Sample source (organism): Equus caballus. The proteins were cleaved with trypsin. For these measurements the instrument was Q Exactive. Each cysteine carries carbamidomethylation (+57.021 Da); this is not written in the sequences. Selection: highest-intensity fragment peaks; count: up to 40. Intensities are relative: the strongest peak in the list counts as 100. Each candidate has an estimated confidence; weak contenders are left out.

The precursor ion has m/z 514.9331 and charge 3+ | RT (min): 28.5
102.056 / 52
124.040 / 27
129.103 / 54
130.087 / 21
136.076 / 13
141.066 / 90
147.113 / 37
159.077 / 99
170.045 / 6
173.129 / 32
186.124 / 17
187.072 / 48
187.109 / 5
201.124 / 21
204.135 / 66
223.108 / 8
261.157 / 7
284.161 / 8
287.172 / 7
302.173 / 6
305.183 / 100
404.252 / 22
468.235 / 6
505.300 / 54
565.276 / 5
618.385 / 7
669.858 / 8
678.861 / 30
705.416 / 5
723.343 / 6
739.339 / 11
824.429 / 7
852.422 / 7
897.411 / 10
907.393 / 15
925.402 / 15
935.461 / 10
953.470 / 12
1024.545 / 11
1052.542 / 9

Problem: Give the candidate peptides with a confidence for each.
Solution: GESYRGTSSITVTGK [firm, 99%]

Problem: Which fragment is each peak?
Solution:
mz,ion
305.183,y3
159.077,a2
204.135,y2
129.103,y1-H2O
505.300,y5
102.056,imm E
187.072,b2
147.113,y1
173.129,SI-CO internal
678.861,y13++
404.252,y4
201.124,SI internal
130.087,y1-NH3
186.124,y2-H2O
925.402,b9
907.393,b9-H2O
136.076,imm Y
897.411,a9
284.161,SIT-H2O internal
669.858,y13-H2O++
287.172,y3-H2O
618.385,y6
302.173,SIT internal
187.109,y2-NH3
705.416,y7